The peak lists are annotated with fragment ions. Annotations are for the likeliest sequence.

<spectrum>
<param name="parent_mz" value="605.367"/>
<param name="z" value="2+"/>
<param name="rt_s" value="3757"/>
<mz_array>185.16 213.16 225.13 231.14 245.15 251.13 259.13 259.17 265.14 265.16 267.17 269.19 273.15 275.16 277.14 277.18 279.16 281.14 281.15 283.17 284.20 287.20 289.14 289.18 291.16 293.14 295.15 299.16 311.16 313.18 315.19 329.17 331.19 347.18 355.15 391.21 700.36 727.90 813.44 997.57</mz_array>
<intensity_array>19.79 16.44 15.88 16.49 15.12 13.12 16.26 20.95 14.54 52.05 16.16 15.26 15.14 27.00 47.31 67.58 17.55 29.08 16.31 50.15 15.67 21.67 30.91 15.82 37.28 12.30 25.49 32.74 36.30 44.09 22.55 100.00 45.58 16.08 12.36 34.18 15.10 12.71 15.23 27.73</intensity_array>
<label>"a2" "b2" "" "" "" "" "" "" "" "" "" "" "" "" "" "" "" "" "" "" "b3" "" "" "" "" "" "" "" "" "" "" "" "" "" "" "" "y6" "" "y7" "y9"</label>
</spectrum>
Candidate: IVALLADQ[+0.9840]LPR
P(correct): 45%
Competing matches: another sequence or form, 55%
Precursor neutral mass: 1208.719 Da

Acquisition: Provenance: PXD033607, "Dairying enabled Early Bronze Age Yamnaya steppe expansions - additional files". Ancient human dental calculus from archaeological individuals of the Eurasian steppe was analysed by shotgun proteomics to detect dietary proteins, especially milk proteins, as evidence of dairying. This deposit adds raw data for several individuals plus the extraction blanks processed alongside them. Enzyme: trypsin. Instrument: Q Exactive HF, HCD.